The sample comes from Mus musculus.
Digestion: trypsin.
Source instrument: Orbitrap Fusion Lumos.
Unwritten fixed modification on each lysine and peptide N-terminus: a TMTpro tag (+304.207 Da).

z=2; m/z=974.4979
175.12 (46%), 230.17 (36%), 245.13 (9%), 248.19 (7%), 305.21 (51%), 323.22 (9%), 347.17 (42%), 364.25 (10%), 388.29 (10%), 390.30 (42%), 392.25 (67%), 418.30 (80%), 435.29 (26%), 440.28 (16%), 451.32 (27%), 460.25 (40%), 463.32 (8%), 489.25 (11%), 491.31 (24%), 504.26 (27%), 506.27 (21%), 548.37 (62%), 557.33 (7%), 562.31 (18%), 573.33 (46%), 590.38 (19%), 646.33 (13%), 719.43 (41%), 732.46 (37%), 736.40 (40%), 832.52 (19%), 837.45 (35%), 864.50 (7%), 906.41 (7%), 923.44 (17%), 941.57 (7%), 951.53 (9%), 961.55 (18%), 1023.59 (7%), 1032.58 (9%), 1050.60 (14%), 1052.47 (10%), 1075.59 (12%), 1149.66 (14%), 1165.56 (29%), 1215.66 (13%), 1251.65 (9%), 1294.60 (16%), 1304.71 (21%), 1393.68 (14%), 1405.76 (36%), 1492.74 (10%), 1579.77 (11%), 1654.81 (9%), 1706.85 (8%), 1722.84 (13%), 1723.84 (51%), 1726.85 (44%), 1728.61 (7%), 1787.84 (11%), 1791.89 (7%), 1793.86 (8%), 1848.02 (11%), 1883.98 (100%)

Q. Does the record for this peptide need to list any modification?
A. Yes. Present: oxidation on M10.

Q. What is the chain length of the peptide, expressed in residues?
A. Number of residues: 14.

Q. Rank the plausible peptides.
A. SVVELENYGM[+15.9949]PFSR
Estimated confidence: 0.99
Also possible: none in contention

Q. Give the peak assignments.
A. 175.12 [y1]; 245.13 [y2-17]; 305.21 [intact tag]; 364.25 [a1]; 392.25 [b1]; 463.32 [a2]; 489.25 [y4-17]; 491.31 [b2]; 506.27 [y4]; 590.38 [b3]; 646.33 [y6-64]; 719.43 [b4]; 832.52 [b5]; 923.44 [y8-64]; 961.55 [b6]; 1052.47 [y9-64]; 1075.59 [b7]; 1165.56 [y10-64]; 1294.60 [y11-64]; 1393.68 [y12-64]; 1492.74 [y13-64]

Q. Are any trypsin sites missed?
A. Zero.

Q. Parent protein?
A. Succinate dehydrogenase [ubiquinone] flavoprotein subunit, mitochondrial (Sdha, Q8K2B3), residues 149 to 162.

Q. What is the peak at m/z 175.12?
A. At m/z 175.12 the ion is y1, which denotes the last residue (R), charge 1+.

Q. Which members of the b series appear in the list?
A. b1, b2, b3, b4, b5, b6 and b7.